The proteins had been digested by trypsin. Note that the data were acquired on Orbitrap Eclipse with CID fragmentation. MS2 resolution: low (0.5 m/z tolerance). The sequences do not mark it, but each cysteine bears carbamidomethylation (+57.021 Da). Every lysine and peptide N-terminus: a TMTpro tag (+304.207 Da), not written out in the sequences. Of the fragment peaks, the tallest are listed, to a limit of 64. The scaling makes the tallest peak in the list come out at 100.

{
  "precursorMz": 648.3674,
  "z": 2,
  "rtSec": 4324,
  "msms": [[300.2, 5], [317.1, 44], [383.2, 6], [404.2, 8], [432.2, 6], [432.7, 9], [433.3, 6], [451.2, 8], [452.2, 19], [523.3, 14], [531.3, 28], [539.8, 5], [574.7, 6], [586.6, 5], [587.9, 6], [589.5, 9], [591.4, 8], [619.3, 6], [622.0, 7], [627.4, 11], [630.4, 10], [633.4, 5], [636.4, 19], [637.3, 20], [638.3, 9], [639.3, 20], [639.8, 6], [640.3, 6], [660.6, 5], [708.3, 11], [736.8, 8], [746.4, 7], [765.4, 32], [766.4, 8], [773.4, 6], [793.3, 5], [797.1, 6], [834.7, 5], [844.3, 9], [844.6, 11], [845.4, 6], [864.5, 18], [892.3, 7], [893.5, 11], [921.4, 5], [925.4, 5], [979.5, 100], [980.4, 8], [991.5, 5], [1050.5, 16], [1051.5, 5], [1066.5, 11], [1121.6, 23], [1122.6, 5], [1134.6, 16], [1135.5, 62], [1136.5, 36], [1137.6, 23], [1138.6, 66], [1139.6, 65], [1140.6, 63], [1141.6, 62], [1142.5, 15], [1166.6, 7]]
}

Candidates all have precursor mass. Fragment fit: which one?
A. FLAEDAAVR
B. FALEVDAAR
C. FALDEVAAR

The answer is FALEVDAAR, option B. Matched b and y ions per candidate: 7 for A, 14 for B and 10 for C.

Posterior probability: 0.99
Ion assignments: [(317.1, "y3+"), (432.2, "y4+"), (531.3, "y5+"), (773.4, "y7+"), (844.3, "y8+"), (452.2, "b1+"), (523.3, "b2+"), (636.4, "b3+"), (765.4, "b4+"), (864.5, "b5+"), (979.5, "b6+"), (1050.5, "b7+"), (1121.6, "b8+"), (300.2, "y3-NH3+"), (619.3, "b3-NH3+"), (639.3, "precursor-H2O++"), (766.4, "b4+ isotope"), (980.4, "b6+ isotope"), (1051.5, "b7+ isotope"), (1122.6, "b8+ isotope")]